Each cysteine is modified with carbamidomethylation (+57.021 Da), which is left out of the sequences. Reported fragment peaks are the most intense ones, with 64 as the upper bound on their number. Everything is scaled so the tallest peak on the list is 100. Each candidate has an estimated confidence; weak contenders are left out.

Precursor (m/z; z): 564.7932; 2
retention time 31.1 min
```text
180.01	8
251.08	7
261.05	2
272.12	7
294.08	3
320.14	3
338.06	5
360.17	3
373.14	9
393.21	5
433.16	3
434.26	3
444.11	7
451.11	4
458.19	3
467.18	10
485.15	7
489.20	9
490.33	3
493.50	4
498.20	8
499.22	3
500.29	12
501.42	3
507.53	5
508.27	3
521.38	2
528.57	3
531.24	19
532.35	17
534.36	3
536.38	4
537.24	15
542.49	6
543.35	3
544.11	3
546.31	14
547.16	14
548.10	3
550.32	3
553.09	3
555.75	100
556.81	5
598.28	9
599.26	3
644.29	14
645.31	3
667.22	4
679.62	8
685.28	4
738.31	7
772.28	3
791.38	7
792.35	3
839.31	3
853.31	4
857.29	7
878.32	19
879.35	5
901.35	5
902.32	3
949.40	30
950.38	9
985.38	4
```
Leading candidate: (+42.01)-HASFLSATPR (85%)
Modifications: acetylation on the N-terminus; Molecular formula: C50H77N15O15; Matched intensity: 61%; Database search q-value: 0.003
Peak labels:
```text
180.01	8 b1
251.08	7 b2
261.05	2 unknown
272.12	7 y2
294.08	3 unknown
320.14	3 b3-H2O
338.06	5 b3
360.17	3 unknown
373.14	9 y3
393.21	5 unknown
433.16	3 unknown
434.26	3 unknown
444.11	7 y4
451.11	4 unknown
458.19	3 unknown
467.18	10 b4-H2O
485.15	7 b4
489.20	9 unknown
490.33	3 unknown
493.50	4 unknown
498.20	8 unknown
499.22	3 unknown
500.29	12 unknown
501.42	3 unknown
507.53	5 unknown
508.27	3 unknown
521.38	2 unknown
528.57	3 unknown
531.24	19 y5
532.35	17 unknown
534.36	3 unknown
536.38	4 unknown
537.24	15 unknown
542.49	6 unknown
543.35	3 unknown
544.11	3 unknown
546.31	14 unknown
547.16	14 unknown
548.10	3 unknown
550.32	3 unknown
553.09	3 unknown
555.75	100 p-H2O++
556.81	5 unknown
598.28	9 b5
599.26	3 b5 iso1
644.29	14 y6
645.31	3 y6 iso1
667.22	4 b6-H2O
679.62	8 unknown
685.28	4 b6
738.31	7 b7-H2O
772.28	3 unknown
791.38	7 y7
792.35	3 y7 iso1
839.31	3 b8-H2O
853.31	4 unknown
857.29	7 b8
878.32	19 y8
879.35	5 y8 iso1
901.35	5 unknown
902.32	3 unknown
949.40	30 y9
950.38	9 y9 iso1
985.38	4 unknown
```

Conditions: These are CID spectra acquired on Orbitrap Fusion ETD. The fragment scans are low resolution (about ±0.5 m/z). The sample consists of synthetic peptides.